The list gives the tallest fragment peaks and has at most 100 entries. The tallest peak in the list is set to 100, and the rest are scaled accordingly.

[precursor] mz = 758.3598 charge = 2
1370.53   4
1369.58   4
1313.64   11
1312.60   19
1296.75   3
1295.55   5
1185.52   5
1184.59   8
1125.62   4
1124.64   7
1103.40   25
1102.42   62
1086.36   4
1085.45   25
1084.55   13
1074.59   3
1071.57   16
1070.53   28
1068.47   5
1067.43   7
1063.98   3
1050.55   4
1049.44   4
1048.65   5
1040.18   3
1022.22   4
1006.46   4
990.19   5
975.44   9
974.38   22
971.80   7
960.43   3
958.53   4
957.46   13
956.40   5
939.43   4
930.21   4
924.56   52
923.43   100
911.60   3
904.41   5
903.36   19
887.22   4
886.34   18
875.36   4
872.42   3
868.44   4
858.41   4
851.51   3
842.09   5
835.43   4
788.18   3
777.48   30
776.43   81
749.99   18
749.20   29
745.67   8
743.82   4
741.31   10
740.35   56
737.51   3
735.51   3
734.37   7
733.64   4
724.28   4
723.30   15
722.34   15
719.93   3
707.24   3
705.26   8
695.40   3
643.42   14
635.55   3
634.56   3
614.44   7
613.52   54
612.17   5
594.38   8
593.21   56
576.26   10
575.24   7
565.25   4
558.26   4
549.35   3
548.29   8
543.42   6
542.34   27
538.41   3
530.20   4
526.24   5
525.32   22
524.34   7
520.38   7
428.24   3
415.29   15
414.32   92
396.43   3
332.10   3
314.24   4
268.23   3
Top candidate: DDTNFFYAQPLGK
Reliability: 0.99
Lower-ranked matches: none found
Elemental formula: C70H98N16O22
Theoretical neutral mass: 1514.7042 Da
Share of listed intensity explained: 83%
Neutral mass: 1514.705 Da
Order taken from the database: P10-L11
Ion assignments: 414.32 [y4]; 542.34 [y5]; 613.52 [y6]; 776.43 [y7]; 923.43 [y8]; 1070.53 [y9]; 1184.59 [y10]; 643.42 [y11²⁺]; 332.10 [b3]; 593.21 [b5]; 740.35 [b6]; 903.36 [b7]; 974.38 [b8]; 1102.42 [b9]; 1312.60 [b11]; 1369.58 [b12]; 524.34 [y5-H2O]; 525.32 [y5-NH3]; 428.24 [b4-H2O]; 575.24 [b5-H2O]; 576.26 [b5-NH3]; 722.34 [b6-H2O]; 723.30 [b6-NH3]; 886.34 [b7-NH3]; 956.40 [b8-H2O]; 957.46 [b8-NH3]; 1084.55 [b9-H2O]; 1085.45 [b9-NH3]; 1295.55 [b11-NH3]; 565.25 [a5]; 875.36 [a7]; 749.20 [prec-H2O²⁺]; 415.29 [y4 isotope]; 526.24 [y5-NH3 isotope]; 543.42 [y5 isotope]; 594.38 [b5 isotope]; 614.44 [y6 isotope]; 724.28 [b6-NH3 isotope]; 741.31 [b6 isotope]; 777.48 [y7 isotope]; 887.22 [b7-NH3 isotope]; 904.41 [b7 isotope]; 924.56 [y8 isotope]; 958.53 [b8-NH3 isotope]; 975.44 [b8 isotope]; 1071.57 [y9 isotope]; 1086.36 [b9-NH3 isotope]; 1103.40 [b9 isotope]; 1185.52 [y10 isotope]; 1296.75 [b11-NH3 isotope]; 1313.64 [b11 isotope]; 1370.53 [b12 isotope]

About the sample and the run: Species listed for the study: Bathymodiolus thermophilus and Bathymodiolus azoricus. Sample details: material: gill tissue. Peptides were generated by digestion with trypsin. Low-resolution MS/MS; allow 0.5 m/z on fragment masses.